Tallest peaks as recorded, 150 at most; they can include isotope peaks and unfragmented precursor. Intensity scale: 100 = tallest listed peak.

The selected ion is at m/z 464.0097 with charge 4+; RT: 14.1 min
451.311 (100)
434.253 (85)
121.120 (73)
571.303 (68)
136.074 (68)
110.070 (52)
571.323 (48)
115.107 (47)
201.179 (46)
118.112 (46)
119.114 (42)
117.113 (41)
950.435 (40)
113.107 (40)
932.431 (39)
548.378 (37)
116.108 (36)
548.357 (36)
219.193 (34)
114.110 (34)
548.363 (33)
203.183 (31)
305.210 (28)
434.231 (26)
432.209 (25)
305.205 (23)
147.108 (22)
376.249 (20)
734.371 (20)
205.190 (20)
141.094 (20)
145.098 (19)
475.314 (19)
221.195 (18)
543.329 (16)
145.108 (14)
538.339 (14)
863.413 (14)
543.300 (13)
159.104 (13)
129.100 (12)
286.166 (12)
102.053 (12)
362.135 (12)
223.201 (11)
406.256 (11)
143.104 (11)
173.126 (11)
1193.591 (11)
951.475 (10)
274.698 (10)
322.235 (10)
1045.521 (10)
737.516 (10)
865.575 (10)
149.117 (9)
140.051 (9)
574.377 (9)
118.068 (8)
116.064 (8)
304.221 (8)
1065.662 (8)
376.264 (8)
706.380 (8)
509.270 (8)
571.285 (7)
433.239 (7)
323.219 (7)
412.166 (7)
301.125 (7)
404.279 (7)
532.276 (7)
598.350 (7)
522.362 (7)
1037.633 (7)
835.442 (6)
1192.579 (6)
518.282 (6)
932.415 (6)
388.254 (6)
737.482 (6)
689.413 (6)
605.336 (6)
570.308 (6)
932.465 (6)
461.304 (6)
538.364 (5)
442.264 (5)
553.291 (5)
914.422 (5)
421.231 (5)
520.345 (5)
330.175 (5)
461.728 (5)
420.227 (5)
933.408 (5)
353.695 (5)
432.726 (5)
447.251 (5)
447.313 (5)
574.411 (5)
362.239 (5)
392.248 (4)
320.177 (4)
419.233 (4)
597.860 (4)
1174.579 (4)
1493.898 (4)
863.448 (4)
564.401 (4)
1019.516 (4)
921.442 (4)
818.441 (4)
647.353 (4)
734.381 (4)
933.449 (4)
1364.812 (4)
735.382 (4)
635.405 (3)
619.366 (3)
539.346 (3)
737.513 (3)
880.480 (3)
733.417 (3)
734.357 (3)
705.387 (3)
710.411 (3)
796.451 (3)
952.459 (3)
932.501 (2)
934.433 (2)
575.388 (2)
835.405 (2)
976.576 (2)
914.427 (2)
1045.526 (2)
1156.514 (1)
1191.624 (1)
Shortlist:
1. [iTRAQ8plex]-EHYESIEIPK[iTRAQ8plex] 0.99
Modified residues: an iTRAQ 8-plex tag on the N-terminus and an iTRAQ 8-plex tag on K10
Molecular formula: C70[13C]14H133N19[15N]2O25
Calculated mass: 1852.0192 Da
Explained intensity: 51%
Protein match: ATP synthase subunit d, mitochondrial (Ahy_A09g041504, A0A444XT34)
Taxon: Arachis hypogaea
Fragment matches:
y1: 451.311
y2: 548.378
b1: 434.253
b2: 571.323
b2++: 286.166
b3: 734.371
b4: 863.413
b4++: 432.209
b5: 950.435
b6++: 532.276
b7: 1192.579
b2-H2O: 553.291
b5-H2O: 932.431
b6-H2O: 1045.521
b7-H2O: 1174.579
a1: 406.256
a2: 543.329
a3: 706.380
imm E: 102.053
imm H: 110.070
imm Y: 136.074
intact tag: 305.210
tag reporter: 113.107
tag reporter: 114.110
tag reporter: 115.107
tag reporter: 116.108
tag reporter: 117.113
tag reporter: 118.112
tag reporter: 119.114
tag reporter: 121.120

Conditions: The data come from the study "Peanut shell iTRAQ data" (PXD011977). The sample derives from Arachis hypogaea. Sample details: run type: fraction series; material: shell; extract: high-pH reversed-phase peptide fraction; itraq channels: mixed treatment conditions. Proteins were digested with trypsin. The data come from TripleTOF 5600.